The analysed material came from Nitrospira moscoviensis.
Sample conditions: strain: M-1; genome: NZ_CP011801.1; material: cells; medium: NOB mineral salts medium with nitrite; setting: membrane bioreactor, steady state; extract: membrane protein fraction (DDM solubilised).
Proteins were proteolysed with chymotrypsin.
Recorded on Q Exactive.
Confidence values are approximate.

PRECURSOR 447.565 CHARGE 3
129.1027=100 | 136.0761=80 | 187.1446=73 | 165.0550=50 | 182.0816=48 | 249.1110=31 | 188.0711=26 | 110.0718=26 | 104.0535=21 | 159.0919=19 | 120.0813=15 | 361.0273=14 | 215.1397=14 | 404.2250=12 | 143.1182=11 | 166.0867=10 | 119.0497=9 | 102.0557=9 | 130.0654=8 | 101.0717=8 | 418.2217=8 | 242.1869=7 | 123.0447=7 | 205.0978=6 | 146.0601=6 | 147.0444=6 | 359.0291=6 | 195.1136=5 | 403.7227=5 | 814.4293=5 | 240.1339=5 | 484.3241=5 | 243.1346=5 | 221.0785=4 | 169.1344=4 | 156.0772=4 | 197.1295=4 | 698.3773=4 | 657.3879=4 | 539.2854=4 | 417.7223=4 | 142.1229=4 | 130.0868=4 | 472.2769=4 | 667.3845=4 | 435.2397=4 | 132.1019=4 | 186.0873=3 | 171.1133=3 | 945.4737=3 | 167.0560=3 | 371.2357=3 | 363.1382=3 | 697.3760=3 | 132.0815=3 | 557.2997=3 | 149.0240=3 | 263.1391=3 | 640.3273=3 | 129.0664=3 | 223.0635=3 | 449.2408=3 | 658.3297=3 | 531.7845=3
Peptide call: TLKEGEKLEMY
Confidence in the match: 75%
Other possibilities: none
Measured neutral mass: 1339.673 Da
Fragment matches: 102.06 is immonium E, 104.05 is immonium M, 136.08 is immonium Y, 182.08 is y(1), 187.14 is a(2), 197.13 is b(2)-H2O, 215.14 is b(2), 472.28 is b(4), 640.33 is b(6)-H2O, 658.33 is b(6)